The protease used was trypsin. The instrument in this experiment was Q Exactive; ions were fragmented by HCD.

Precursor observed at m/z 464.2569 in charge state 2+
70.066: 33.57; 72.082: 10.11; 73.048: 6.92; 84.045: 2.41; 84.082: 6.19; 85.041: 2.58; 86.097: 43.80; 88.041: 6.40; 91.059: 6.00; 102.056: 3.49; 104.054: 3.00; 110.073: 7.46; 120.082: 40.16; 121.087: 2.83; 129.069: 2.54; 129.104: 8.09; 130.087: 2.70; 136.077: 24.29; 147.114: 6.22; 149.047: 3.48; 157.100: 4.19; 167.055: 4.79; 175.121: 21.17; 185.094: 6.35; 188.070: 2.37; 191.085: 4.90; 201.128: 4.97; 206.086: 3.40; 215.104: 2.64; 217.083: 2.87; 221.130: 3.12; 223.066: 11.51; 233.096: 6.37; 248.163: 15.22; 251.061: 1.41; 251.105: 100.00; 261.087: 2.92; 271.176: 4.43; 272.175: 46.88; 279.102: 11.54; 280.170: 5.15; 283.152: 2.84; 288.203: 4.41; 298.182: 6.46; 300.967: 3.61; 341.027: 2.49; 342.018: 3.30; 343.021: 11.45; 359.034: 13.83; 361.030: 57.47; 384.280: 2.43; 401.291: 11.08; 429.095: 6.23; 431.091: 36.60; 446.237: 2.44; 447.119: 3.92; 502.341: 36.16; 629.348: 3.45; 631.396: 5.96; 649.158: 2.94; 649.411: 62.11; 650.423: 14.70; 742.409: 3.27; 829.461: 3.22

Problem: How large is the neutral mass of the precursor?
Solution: From (m/z − 1.00728) × 2 we get 926.499 Da.

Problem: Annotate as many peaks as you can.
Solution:
- 86.097: imm(L/I)
- 88.041: a(1)
- 120.082: imm(F)
- 121.087: imm(F) iso1
- 136.077: imm(Y)
- 175.121: y(1)
- 251.105: a(2)
- 261.087: b(2)-H2O
- 271.176: y(2)-NH3
- 279.102: b(2)
- 288.203: y(2)
- 401.291: y(3)
- 502.341: y(4)
- 631.396: y(5)-H2O
- 649.411: y(5)

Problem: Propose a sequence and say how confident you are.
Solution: DYFTLLR
Match confidence: fairly high

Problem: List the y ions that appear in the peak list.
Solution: y1, y2, y3, y4 and y5.

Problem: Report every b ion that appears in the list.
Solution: b2.

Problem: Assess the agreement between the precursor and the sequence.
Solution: Expected m/z 464.2504; deviation +14.1 ppm.

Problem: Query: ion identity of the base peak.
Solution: m/z 251.105 is identified as a(2), representing the first 2 residues (DY), charge 1+, minus CO.